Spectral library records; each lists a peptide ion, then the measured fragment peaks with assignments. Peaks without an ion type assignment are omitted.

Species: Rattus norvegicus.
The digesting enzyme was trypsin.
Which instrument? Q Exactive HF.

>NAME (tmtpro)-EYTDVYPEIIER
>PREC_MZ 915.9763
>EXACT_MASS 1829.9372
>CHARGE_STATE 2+
- [175.1189, 45] <y1>
- [305.2146, 23] <intact tag>
- [434.2569, 41] <b1>
- [530.3300, 25] <y4>
- [756.4255, 33] <y6>
- [813.3952, 64] <b4>
- [912.4640, 41] <b5>
- [919.4888, 24] <y7>
- [1018.5575, 100] <y8>
- [1075.5270, 63] <b6>
- [1133.5854, 21] <y9>
- [1234.6309, 24] <y10>
- [1397.6954, 57] <y11>
Conf.: very strong

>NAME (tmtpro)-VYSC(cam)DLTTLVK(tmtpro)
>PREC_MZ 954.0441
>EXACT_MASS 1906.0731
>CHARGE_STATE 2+
- [136.0757, 6] <immonium Y>
- [305.2144, 18] <intact tag>
- [376.2879, 12] <a1>
- [404.2830, 32] <b1>
- [451.3200, 43] <y1>
- [550.3884, 17] <y2>
- [567.3465, 13] <b2>
- [654.3787, 7] <b3>
- [663.4728, 11] <y3>
- [764.5201, 14] <y4>
- [865.5668, 12] <y5>
- [929.4365, 30] <b5>
- [978.6525, 11] <y6>
- [1042.5194, 14] <b6>
- [1143.5682, 14] <b7>
- [1226.6064, 16] <b8-H2O>
- [1244.6155, 12] <b8>
- [1339.6895, 10] <b9-H2O>
- [1357.7019, 10] <b9>
- [1456.7679, 16] <b10>
- [1503.8082, 11] <y10>
- [1907.0811, 100] <parent>
Conf.: very strong

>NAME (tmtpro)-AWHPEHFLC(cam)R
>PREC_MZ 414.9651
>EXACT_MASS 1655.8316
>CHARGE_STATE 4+
- [110.0711, 100] <immonium H>
- [120.0807, 45] <immonium F>
- [159.0916, 16] <immonium W>
- [175.1188, 10] <y1>
- [199.1076, 8] <int. PE-CO>
- [227.1026, 4] <int. PE>
- [249.0981, 4] <int. EH-H2O>
- [267.1086, 4] <int. EH>
- [285.1345, 3] <int. HF>
- [305.2143, 6] <intact tag>
- [318.1227, 8] <y2-NH3>
- [335.1493, 18] <y2>
- [346.1508, 5] <int. HPE-H2O>
- [348.2565, 7] <a1>
- [364.1614, 6] <int. HPE>
- [376.2514, 32] <b1>
- [448.2335, 29] <y3>
- [534.3356, 9] <a2>
- [562.3304, 17] <b2>
- [595.3015, 38] <y4>
- [671.3944, 26] <a3>
- [699.3893, 24] <b3>
- [732.3604, 42] <y5>
- [843.3898, 5] <y6-H2O>
- [861.4031, 18] <y6>
- [925.4844, 17] <b5>
- [958.4556, 27] <y7>
- [1034.5485, 13] <a6>
- [1062.5432, 7] <b6>
- [1077.5037, 4] <y8-H2O>
- [1095.5142, 4] <y8>
Conf.: very strong

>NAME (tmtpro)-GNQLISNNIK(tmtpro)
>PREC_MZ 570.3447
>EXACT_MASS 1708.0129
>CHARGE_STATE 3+
- [202.0822, 7] <int. SN>
- [229.0931, 3] <int. NN>
- [305.2143, 8] <intact tag>
- [316.1250, 4] <int. SNN>
- [362.2357, 7] <b1>
- [451.3198, 57] <y1>
- [476.2788, 15] <b2>
- [564.4038, 17] <y2>
- [576.3422, 12] <a3>
- [587.3102, 5] <b3-NH3>
- [604.3373, 100] <b3>
- [661.4205, 3] <y3-NH3>
- [678.4468, 8] <y3>
- [689.4265, 12] <a4>
- [700.3951, 3] <b4-NH3>
- [717.4214, 63] <b4>
- [775.4631, 4] <y4-NH3>
- [792.4897, 4] <y4>
- [802.5114, 3] <a5>
- [830.5051, 16] <b5>
- [862.4952, 11] <y5-NH3>
- [879.5217, 13] <y5>
- [899.5256, 2] <b6-H2O>
- [917.5372, 4] <b6>
- [975.5798, 3] <y6-NH3>
Conf.: very strong

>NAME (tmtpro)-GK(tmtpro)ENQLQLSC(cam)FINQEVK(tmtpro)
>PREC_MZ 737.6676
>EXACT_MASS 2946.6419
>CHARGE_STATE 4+
- [120.0808, 24] <immonium F>
- [243.1089, 7] <int. NQ>
- [372.1516, 4] <int. ENQ>
- [451.3200, 48] <y1>
- [550.3887, 40] <y2>
- [661.4205, 5] <y3-H2O>
- [679.4315, 21] <y3>
- [789.4797, 4] <y4-H2O>
- [790.4641, 7] <y4-NH3>
- [794.5380, 4] <b2>
- [807.4892, 9] <y4>
- [904.5063, 5] <y5-NH3>
- [921.5323, 15] <y5>
- [923.5803, 6] <b3>
- [1037.6237, 11] <b4>
- [1137.6871, 6] <a5>
- [1165.6823, 61] <b5>
- [1250.7719, 8] <a6>
- [1278.7667, 60] <b6>
- [1378.8298, 11] <a7>
- [1406.8253, 100] <b7>
- [1519.9093, 51] <b8>
- [1588.9290, 21] <b9-H2O>
- [1606.9417, 32] <b9>
- [1738.9767, 17] <a10>
- [1748.9587, 25] <b10-H2O>
- [1766.9713, 27] <b10>
- [1886.0461, 14] <a11>
- [1914.0409, 19] <b11>
- [2027.1252, 6] <b12>
Conf.: very strong